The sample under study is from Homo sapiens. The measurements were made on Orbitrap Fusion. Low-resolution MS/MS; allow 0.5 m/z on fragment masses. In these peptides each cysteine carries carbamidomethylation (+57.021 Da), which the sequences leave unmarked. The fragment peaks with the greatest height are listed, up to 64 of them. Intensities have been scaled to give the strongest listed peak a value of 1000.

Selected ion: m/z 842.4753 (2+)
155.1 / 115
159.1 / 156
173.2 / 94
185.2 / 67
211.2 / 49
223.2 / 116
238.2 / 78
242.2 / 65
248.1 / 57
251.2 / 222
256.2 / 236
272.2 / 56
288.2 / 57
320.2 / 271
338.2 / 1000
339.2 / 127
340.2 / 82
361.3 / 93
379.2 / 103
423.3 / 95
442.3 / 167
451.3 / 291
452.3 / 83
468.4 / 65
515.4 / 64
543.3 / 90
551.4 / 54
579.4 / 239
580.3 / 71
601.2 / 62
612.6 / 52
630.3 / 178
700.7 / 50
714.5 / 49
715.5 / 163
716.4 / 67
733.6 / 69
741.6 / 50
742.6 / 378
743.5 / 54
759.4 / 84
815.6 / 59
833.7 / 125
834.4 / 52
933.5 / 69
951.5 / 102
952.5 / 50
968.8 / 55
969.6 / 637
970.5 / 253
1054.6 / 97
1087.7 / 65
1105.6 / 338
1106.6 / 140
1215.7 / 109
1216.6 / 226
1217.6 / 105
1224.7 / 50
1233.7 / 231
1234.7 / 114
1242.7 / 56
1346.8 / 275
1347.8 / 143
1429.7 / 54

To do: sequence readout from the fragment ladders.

The precursor ion at m/z 842.4753 carries charge 2+, so its neutral mass is 1682.936 Da.

y series, read from the C-terminus, starting from water plus a proton (19.018):
y 155.1: +136.1 = unidentified residues
y 256.2: +101.1 = T
y 442.3: +186.1 = W
y 543.3: +101.0 = T
y 630.3: +87.0 = S
y 759.4: +129.1 = E
y 969.6: +210.2 = a mass that would fit L/I + P
y 1105.6: +136.0 = unidentified residues
y 1233.7: +128.1 = K/Q
y 1346.8: +113.1 = L/I
Mass difference, last y ion to MH+: 337.1 = unidentified residues

Start at 1.007 (a proton) and follow the b series from the N-terminus:
b 338.2: +337.2 = unidentified residues
b 451.3: +113.1 = L/I
b 579.4: +128.1 = K/Q
b 715.5: +136.1 = unidentified residues
b 1054.6: +339.1 = unidentified residues
b 1242.7: +188.1 = a mass that would fit G + M, or S + T
Gap from the last b ion to MH+ - H2O: 423.2 = unidentified residues

That gives [337.2]L(K/Q)[136.1][210.2]ESTWT[136.1]; these steps do not settle the rest. Each L may be isoleucine.

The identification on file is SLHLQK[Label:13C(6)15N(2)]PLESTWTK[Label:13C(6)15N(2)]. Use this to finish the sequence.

Gap 337.2 -> SLH (337.175)
Gap 136.1 -> K[Label:13C(6)15N(2)] (136.109)
Gap 210.2 -> PL (210.137)
Gap 136.1 -> K[Label:13C(6)15N(2)] (136.109)
The whole peptide comes to 1682.933 Da, against 1682.936 measured.

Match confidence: very high
Fragment ions: b3 338.2, y8 969.6, y12++ 742.6, y9 1105.6, b4 451.3, y11 1346.8, b3-H2O 320.2, y8 isotope 970.5, b5 579.4, y2 256.2, y10 1233.7, y10-NH3 1216.6, y5 630.3, y3 442.3, b6 715.5, immonium W 159.1, y11 isotope 1347.8, y9 isotope 1106.6, precursor-H2O++ 833.7, y1 155.1, y10 isotope 1234.7, y10-H2O 1215.7, y10-NH3 isotope 1217.6, y8-H2O 951.5, b9 1054.6, a4 423.3, a2 173.2, y4 543.3, y6 759.4, b4 isotope 452.3, y2-H2O 238.2, b5 isotope 580.3, b6 isotope 716.4, y9-H2O 1087.7, b11 1242.7, a5 551.4, b11-H2O 1224.7